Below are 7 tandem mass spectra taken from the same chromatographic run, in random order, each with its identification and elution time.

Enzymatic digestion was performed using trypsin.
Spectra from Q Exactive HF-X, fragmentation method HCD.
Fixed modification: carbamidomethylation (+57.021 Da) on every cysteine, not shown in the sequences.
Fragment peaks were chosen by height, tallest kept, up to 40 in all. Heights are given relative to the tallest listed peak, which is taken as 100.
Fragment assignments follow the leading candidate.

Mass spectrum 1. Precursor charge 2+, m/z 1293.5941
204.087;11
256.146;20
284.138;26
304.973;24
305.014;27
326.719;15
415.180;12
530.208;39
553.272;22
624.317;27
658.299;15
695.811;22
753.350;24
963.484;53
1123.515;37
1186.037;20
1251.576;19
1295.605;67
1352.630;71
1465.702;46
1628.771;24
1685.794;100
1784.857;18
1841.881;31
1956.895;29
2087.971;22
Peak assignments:
256.146: internal PW-CO
284.138: internal PW
415.180: internal PWM
530.208: internal PWMD
553.272: y5
624.317: y6
753.350: y7
963.484: y9
1123.515: y10
1186.037: y21 2+
1251.576: y11
1352.630: y12
1465.702: y13
1628.771: y14
1685.794: y15
1784.857: y16
1841.881: y17
1956.895: y18
2087.971: y19
Peptide: NTPWMDGVGYITQCPIEAGSSFR [99%]
Elution time: 86.8 minutes

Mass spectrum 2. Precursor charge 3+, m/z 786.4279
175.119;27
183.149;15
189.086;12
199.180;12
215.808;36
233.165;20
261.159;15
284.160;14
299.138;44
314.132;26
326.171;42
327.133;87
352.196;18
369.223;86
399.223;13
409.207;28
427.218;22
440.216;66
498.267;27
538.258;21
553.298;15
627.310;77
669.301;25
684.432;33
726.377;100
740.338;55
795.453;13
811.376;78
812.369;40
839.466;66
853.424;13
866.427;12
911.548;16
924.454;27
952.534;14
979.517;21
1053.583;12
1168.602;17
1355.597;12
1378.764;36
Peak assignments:
175.119: y1
299.138: a2
314.132: internal PES
326.171: internal PID
327.133: b2
352.196: y3-NH3
369.223: y3
427.218: internal LPES
440.216: b3
498.267: y4
553.298: b4
627.310: y5
726.377: y6
839.466: y7
866.427: b7
952.534: y8
979.517: b8
1053.583: y9
1168.602: y10
1378.764: y12
Peptide: YYILPESLPIDTLLVEEPPR [99%]
Elution time: 95.7 minutes

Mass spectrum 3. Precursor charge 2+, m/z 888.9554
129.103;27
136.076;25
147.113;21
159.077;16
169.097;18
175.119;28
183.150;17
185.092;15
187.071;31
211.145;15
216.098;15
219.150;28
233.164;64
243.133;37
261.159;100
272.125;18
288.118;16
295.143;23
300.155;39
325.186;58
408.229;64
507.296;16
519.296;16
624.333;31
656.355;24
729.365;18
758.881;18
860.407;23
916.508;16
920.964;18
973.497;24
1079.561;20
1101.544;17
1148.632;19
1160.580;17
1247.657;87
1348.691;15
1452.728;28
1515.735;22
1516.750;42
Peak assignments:
129.103: y1-H2O
136.076: imm(Y)
147.113: y1
159.077: a2
187.071: b2
300.155: b3
519.296: y4
624.333: y10 2+
656.355: y5
916.508: y7
1079.561: y8
1247.657: y10
Peptide: GEIETPAYFIHMIQK [99%]
Elution time: 81.5 minutes

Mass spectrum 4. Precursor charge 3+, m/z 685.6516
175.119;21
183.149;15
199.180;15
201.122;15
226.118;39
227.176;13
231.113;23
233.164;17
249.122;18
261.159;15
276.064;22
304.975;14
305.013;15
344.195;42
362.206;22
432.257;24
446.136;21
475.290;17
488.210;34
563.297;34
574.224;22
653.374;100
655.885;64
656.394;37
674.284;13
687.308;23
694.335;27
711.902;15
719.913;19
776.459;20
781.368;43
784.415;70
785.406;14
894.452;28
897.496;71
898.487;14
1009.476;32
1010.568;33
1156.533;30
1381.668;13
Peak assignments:
175.119: y1
276.064: b2
432.257: y4
446.136: b4-H2O
488.210: internal PQFD
563.297: y5
674.284: b6
694.335: y6
781.368: y7
894.452: y8
1009.476: y9
1156.533: y10
1381.668: y12
Peptide: DCSTPLPQFDLSMMGVTR [99%]
Elution time: 89.4 minutes

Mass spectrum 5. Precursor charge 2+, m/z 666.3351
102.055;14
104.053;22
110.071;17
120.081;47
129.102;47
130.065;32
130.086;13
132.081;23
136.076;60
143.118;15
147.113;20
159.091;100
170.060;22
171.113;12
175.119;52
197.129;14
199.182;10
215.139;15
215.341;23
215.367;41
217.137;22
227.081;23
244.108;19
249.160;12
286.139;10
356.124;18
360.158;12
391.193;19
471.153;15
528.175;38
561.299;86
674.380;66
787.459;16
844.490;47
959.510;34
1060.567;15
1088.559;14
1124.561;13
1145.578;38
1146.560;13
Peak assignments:
102.055: imm(E)
143.118: internal GL-CO
159.091: imm(W)
171.113: internal GL
175.119: y1
197.129: internal IT-H2O
215.139: internal IT
244.108: b2
286.139: internal DGL
391.193: y3
561.299: y5
674.380: y6
787.459: y7
844.490: y8
959.510: y9
1088.559: y10
1145.578: y11
Peptide: WGEDGLLGITDR [99%]
Elution time: 73.6 minutes

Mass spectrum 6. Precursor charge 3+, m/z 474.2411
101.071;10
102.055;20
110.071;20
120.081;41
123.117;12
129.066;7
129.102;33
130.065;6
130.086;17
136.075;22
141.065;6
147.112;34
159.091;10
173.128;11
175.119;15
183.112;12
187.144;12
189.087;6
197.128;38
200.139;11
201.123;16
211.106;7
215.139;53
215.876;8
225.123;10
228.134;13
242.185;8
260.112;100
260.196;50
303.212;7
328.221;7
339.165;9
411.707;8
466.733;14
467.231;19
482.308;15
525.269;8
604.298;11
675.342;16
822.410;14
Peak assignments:
101.071: imm(Q)
102.055: a1
120.081: imm(F)
129.102: y1-H2O
130.086: y1-NH3
147.112: y1
215.139: a2
225.123: b2-H2O
303.212: y2
411.707: y7 2+
466.733: y8-H2O 2+
467.231: y8-NH3 2+
525.269: y9 2+
604.298: y5
675.342: y6
822.410: y7
Peptide: ELEVQFAEGDRK [99%]
Elution time: 47.3 minutes

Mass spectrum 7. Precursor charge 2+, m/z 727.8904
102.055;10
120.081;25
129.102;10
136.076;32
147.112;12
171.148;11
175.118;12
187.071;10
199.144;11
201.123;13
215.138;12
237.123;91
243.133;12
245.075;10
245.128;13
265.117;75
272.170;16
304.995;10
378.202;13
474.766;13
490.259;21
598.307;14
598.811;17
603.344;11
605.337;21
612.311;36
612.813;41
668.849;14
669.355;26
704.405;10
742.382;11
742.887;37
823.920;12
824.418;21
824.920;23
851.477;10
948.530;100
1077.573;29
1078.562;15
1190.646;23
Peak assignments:
102.055: imm(E)
120.081: imm(F)
136.076: imm(Y)
175.118: y1
215.138: internal IE-CO
237.123: a2
243.133: internal IE
245.128: internal PF
265.117: b2
272.170: y2
378.202: b3
474.766: y8 2+
605.337: y5
668.849: y11-NH3 2+
704.405: y6
851.477: y7
948.530: y8
1077.573: y9
1190.646: y10
Peptide: TYIEPFVFSVPR [99%]
Elution time: 86.2 minutes